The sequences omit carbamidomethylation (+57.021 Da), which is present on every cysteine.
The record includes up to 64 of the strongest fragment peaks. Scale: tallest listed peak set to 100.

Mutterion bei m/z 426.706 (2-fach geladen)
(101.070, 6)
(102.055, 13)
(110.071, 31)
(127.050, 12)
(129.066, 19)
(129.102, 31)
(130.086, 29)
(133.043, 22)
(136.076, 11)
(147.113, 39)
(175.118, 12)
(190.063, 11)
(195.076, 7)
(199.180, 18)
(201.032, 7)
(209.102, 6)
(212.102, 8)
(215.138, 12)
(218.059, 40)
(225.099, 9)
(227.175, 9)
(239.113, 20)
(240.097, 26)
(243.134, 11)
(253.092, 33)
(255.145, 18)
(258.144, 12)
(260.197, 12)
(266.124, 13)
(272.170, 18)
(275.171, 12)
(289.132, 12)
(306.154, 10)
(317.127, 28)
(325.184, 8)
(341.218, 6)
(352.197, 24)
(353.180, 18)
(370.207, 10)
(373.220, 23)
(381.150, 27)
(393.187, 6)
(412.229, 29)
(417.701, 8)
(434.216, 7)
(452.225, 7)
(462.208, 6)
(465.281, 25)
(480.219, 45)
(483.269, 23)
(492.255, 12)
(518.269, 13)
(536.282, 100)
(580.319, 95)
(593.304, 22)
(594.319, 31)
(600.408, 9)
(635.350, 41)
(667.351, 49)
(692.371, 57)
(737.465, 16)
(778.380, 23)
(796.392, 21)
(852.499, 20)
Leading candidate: CGVYTPR, probability 0.99
Modifications: only the fixed ones; Theoretical neutral mass: 851.3960 Da; Explained intensity: 30%; Cleavages seen: 6 of 6; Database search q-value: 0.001; Precursor neutral mass: 851.397 Da
Fragment ions:
133.043	a1
136.076	Imm-Y
175.118	y1
190.063	a2
218.059	b2
255.145	y2-NH3
272.170	y2
289.132	a3
317.127	b3
373.220	y3
417.701	precursor-H2O++
518.269	y4-H2O
536.282	y4
635.350	y5
692.371	y6

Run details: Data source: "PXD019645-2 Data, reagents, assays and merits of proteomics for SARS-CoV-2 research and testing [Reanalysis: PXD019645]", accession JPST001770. Digestion enzyme: trypsin. Which instrument? Orbitrap Fusion Lumos.